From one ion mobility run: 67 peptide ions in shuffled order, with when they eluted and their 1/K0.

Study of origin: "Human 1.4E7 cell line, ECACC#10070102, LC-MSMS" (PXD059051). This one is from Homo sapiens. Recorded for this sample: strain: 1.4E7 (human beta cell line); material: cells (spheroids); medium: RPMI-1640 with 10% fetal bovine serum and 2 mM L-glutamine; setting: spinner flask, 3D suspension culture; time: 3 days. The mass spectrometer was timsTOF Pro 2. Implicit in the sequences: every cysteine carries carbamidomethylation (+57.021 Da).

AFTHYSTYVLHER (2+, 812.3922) RT 17.0 min; 1/K0 = 1.087
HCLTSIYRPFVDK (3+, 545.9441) RT 21.4 min; 1/K0 = 0.850
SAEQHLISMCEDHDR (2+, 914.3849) RT 13.7 min; 1/K0 = 1.133
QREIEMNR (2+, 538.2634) RT 6.6 min; 1/K0 = 0.837
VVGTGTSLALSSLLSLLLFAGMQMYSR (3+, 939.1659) RT 42.5 min; 1/K0 = 1.169
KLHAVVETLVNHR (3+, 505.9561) RT 14.1 min; 1/K0 = 0.819
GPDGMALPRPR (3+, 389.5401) RT 15.0 min; 1/K0 = 0.758
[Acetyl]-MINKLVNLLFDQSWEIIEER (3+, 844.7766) RT 33.5 min; 1/K0 = 0.958
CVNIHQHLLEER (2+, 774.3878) RT 13.7 min; 1/K0 = 1.053
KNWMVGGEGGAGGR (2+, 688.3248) RT 12.5 min; 1/K0 = 0.928
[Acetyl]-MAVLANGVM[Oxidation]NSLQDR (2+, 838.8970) RT 28.7 min; 1/K0 = 1.063
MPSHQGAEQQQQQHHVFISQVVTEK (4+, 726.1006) RT 14.3 min; 1/K0 = 0.902
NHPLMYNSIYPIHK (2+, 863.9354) RT 21.4 min; 1/K0 = 1.092
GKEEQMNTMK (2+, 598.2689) RT 5.3 min; 1/K0 = 0.883
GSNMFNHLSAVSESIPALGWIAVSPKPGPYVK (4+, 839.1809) RT 40.9 min; 1/K0 = 1.126
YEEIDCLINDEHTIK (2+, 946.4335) RT 28.9 min; 1/K0 = 1.184
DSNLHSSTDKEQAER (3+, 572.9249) RT 4.9 min; 1/K0 = 0.778
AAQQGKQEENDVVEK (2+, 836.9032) RT 5.7 min; 1/K0 = 1.053
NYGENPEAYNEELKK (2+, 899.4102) RT 14.2 min; 1/K0 = 1.084
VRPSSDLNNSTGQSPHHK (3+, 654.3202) RT 5.1 min; 1/K0 = 0.886
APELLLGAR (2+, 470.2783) RT 25.0 min; 1/K0 = 0.809
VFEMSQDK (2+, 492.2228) RT 12.5 min; 1/K0 = 0.795
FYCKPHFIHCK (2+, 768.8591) RT 9.9 min; 1/K0 = 1.045
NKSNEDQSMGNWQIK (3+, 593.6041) RT 16.8 min; 1/K0 = 0.780
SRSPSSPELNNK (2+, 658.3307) RT 6.1 min; 1/K0 = 0.916
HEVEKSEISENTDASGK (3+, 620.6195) RT 6.0 min; 1/K0 = 0.852
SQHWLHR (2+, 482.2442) RT 6.8 min; 1/K0 = 0.804
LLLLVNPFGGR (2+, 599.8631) RT 41.1 min; 1/K0 = 0.918
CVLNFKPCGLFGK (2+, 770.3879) RT 32.2 min; 1/K0 = 1.030
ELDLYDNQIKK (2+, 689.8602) RT 18.3 min; 1/K0 = 0.991
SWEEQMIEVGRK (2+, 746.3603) RT 25.4 min; 1/K0 = 1.024
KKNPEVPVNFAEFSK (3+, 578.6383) RT 22.9 min; 1/K0 = 0.807
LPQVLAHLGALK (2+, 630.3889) RT 31.3 min; 1/K0 = 0.966
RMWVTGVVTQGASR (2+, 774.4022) RT 21.5 min; 1/K0 = 1.075
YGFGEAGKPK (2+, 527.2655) RT 9.3 min; 1/K0 = 0.880
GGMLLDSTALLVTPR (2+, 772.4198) RT 37.9 min; 1/K0 = 1.128
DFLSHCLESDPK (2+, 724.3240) RT 22.3 min; 1/K0 = 1.028
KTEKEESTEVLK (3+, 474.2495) RT 6.0 min; 1/K0 = 0.796
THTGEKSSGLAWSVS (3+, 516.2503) RT 22.0 min; 1/K0 = 0.763
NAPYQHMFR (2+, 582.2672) RT 15.0 min; 1/K0 = 0.914
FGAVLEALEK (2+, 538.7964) RT 31.5 min; 1/K0 = 0.835
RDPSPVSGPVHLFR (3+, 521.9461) RT 21.1 min; 1/K0 = 0.851
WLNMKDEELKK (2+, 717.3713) RT 15.9 min; 1/K0 = 1.013
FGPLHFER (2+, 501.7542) RT 21.5 min; 1/K0 = 0.820
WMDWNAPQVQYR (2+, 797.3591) RT 31.9 min; 1/K0 = 1.026
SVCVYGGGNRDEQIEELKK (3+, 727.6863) RT 15.5 min; 1/K0 = 0.961
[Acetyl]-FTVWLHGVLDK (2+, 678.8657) RT 29.4 min; 1/K0 = 0.984
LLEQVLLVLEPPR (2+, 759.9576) RT 42.3 min; 1/K0 = 1.097
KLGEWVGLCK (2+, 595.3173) RT 22.0 min; 1/K0 = 0.903
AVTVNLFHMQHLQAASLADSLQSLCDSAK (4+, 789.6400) RT 37.9 min; 1/K0 = 1.053
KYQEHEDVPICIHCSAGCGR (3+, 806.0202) RT 13.2 min; 1/K0 = 0.964
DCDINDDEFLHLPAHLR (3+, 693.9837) RT 31.7 min; 1/K0 = 0.907
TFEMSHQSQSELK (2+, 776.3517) RT 11.9 min; 1/K0 = 1.051
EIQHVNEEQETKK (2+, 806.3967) RT 5.1 min; 1/K0 = 1.053
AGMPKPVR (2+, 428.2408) RT 6.9 min; 1/K0 = 0.794
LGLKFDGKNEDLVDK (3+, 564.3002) RT 28.8 min; 1/K0 = 0.824
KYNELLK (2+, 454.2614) RT 10.3 min; 1/K0 = 0.802
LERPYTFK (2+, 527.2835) RT 13.0 min; 1/K0 = 0.872
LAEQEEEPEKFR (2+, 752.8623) RT 11.3 min; 1/K0 = 1.027
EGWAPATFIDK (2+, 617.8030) RT 31.5 min; 1/K0 = 0.906
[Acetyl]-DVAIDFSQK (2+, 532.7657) RT 19.6 min; 1/K0 = 0.849
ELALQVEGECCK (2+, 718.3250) RT 20.1 min; 1/K0 = 0.977
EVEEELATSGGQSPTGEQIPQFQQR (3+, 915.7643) RT 27.0 min; 1/K0 = 0.958
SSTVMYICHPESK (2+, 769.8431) RT 14.3 min; 1/K0 = 1.029
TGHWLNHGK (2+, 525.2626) RT 5.6 min; 1/K0 = 0.813
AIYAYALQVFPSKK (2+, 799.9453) RT 32.0 min; 1/K0 = 1.114
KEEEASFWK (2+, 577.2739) RT 15.4 min; 1/K0 = 0.866